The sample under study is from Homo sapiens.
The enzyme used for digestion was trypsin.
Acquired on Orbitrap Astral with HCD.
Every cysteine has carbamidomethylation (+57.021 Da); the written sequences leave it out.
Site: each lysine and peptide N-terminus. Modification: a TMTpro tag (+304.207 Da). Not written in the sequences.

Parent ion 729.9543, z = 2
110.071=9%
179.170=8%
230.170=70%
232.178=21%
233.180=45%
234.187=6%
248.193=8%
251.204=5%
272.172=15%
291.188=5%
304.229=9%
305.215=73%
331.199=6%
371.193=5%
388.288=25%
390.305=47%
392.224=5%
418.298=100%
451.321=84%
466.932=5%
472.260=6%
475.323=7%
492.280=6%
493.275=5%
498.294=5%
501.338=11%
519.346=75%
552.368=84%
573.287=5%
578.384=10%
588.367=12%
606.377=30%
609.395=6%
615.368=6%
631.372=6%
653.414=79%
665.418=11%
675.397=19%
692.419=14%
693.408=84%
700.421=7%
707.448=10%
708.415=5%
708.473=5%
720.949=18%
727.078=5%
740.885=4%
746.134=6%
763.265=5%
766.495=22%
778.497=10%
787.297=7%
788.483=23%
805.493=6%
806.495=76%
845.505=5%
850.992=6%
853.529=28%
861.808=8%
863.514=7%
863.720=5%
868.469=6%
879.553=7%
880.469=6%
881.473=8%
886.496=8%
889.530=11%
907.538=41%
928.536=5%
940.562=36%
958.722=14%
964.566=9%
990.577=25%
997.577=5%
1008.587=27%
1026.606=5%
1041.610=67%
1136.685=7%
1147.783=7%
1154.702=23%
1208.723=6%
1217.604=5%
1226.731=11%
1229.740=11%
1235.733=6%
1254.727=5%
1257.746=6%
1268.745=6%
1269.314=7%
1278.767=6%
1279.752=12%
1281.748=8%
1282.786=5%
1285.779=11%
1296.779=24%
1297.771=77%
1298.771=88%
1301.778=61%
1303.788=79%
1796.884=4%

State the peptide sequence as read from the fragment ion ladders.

Neutral mass 1457.894 Da (precursor m/z 729.9543, 2+).

y ions read from the C-terminal end; the starting point is water plus a proton (19.018):
y1 451.321: +432.303 = K(+304.21)
y2 552.368: +101.047 = T
y3 653.414: +101.046 = T
y4 766.495: +113.081 = L/I
y5 853.529: +87.034 = S
y6 940.562: +87.033 = S
y7 1041.610: +101.048 = T
Gap between the last y ion and the whole peptide (MH+): 417.29 = L/I with the terminal +304.21

b series read N-terminus first; origin at a proton (1.007):
b1 418.298: +417.291 = L/I with the terminal +304.21
b2 519.346: +101.048 = T
b3 606.377: +87.031 = S
b4 693.408: +87.031 = S
b5 806.495: +113.087 = L/I
b6 907.538: +101.043 = T
b7 1008.587: +101.049 = T
MH+ - H2O - last b ion: 432.30 = K(+304.21)

The peptide matched here is LTSSLTTK; its mass is calculated as 1457.895 Da. Telling L from I takes more than these masses.

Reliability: highly likely, 90%
Competing matches: LTSSITTK (less likely, 10%)
Fragment matches (top candidate): intact tag = 305.22, a1 = 390.31, b1 = 418.30, y1 = 451.32, b2-H2O = 501.34, b2 = 519.35, y2 = 552.37, a3 = 578.38, b3-H2O = 588.37, b3 = 606.38, y3 = 653.41, a4 = 665.42, b4-H2O = 675.40, b4 = 693.41, precursor-H2O++ = 720.95, y4 = 766.50, a5 = 778.50, b5-H2O = 788.48, b5 = 806.50, y5 = 853.53, b6-H2O = 889.53, b6 = 907.54, y6 = 940.56, b7-H2O = 990.58, b7 = 1008.59, y7 = 1041.61